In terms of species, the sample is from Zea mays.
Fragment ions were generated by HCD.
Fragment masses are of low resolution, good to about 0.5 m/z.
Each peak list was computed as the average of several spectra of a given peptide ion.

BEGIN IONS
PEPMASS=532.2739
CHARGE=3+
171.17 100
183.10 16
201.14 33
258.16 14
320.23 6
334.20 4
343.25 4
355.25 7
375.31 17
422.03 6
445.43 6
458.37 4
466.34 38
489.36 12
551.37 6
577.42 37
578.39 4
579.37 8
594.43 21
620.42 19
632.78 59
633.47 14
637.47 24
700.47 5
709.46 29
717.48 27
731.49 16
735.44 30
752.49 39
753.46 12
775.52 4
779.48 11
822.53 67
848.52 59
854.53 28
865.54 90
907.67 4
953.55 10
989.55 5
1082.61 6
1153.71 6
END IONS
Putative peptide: EALQAEVHNLDVEK, probability 99%
Monoisotopic mass: 1593.7999 Da
Explained intensity: 23%
Bond coverage: 8 of 13
Residues the ladder does not order: L3-Q4, N9-D11, V12-K14
Fragment annotation: 375.31: y3 | 717.48: y6 | 854.53: y7 | 953.55: y8 | 1082.61: y9 | 1153.71: y10 | 577.42: y10^2 | 489.36: y13^3 | 201.14: b2 | 258.16: y2-H2O | 700.47: y6-NH3 | 183.10: b2-H2O